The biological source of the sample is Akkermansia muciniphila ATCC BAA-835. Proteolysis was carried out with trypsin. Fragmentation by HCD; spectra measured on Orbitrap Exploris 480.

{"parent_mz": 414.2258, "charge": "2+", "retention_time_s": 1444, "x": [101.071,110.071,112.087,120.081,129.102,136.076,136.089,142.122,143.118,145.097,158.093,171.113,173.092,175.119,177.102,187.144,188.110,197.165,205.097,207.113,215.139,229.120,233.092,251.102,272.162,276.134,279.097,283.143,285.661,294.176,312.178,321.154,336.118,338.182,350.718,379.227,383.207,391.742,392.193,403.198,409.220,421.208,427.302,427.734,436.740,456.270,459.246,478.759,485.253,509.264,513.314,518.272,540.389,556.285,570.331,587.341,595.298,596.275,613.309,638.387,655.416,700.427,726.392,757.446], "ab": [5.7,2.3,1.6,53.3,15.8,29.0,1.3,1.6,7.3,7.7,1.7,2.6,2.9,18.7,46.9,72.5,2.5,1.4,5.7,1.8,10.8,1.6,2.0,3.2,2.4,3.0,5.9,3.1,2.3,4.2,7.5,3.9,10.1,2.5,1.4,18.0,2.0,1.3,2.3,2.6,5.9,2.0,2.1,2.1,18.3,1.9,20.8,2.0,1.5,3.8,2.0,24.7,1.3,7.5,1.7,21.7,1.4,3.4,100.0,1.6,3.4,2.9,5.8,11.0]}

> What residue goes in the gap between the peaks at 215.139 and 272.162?
For a gap of 57.023, the match is glycine (G), with residue mass 57.021.

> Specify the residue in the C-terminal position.
Arginine, i.e. R.

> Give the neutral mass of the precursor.
826.437 Da, i.e. (m/z − 1.00728) × 2.

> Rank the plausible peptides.
TLGFAYR
Conf.: 0.99

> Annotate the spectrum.
112.087 [R-NH3 immonium] | 120.081 [F immonium] | 136.076 [Y immonium] | 143.118 [internal LG-CO] | 158.093 [y1-NH3] | 171.113 [internal LG] | 175.119 [y1] | 187.144 [a2] | 215.139 [b2] | 272.162 [b3] | 276.134 [internal GFA] | 321.154 [y2-NH3] | 338.182 [y2] | 392.193 [y3-NH3] | 409.220 [y3] | 556.285 [y4] | 613.309 [y5] | 726.392 [y6]
Probable co-eluting peptide: GFYDGLKFHR (3+, m/z 413.88): 205.097 [b2] | 312.178 [y2] | 459.246 [y3] | 587.341 [y4] | 700.427 [y5] | 757.446 [y6]